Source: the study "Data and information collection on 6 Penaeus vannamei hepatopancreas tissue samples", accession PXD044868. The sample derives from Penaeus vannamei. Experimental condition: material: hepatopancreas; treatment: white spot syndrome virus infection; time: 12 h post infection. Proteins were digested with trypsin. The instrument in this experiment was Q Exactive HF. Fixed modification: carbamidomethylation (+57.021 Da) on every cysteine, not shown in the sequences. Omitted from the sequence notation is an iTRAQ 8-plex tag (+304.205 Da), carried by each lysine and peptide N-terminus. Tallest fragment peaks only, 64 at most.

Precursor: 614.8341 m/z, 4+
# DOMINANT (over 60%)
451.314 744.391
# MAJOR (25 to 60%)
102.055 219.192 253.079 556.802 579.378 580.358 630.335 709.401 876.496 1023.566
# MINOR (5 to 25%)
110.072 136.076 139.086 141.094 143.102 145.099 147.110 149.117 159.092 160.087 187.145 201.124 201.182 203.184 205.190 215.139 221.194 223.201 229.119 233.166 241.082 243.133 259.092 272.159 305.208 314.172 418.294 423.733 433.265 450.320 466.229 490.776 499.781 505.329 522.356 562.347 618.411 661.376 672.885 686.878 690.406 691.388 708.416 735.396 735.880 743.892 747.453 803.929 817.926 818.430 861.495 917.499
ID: QIDLSHNFIDFIEEK [near certain, 99%]
PTMs: only the fixed ones
Molecular formula: C98[13C]14H174N26[15N]2O33
Monoisotopic mass: 2455.3208 Da
Precursor mass error: -5.5 ppm
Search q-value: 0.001
Protein match: Putative membrane glycoprotein LIG-1 (C7M84_001429, A0A3R7SXD1)
Precursor neutral mass: 2455.307 Da
Cleavage: one end was not made by the enzyme
Order not fixed by the main ion series: I2-D3, L4-S5
Fragment ions: 451.314: y1, 580.358: y2, 709.401: y3, 433.265: b1, 661.376: b3, 861.495: b5, 499.781: b6++, 556.802: b7++, 630.335: b8++, 686.878: b9++, 744.391: b10++, 817.926: b11++, 562.347: y2-H2O, 691.388: y3-H2O, 490.776: b6-H2O++, 735.880: b10-NH3++, 201.124: internal-LS, 215.139: internal-IE-CO, 229.119: internal-ID, 241.082: internal-EE-H2O, 243.133: internal-IE, 259.092: internal-EE, 102.055: Imm-E, 110.072: Imm-H, 818.430: b11++ M+1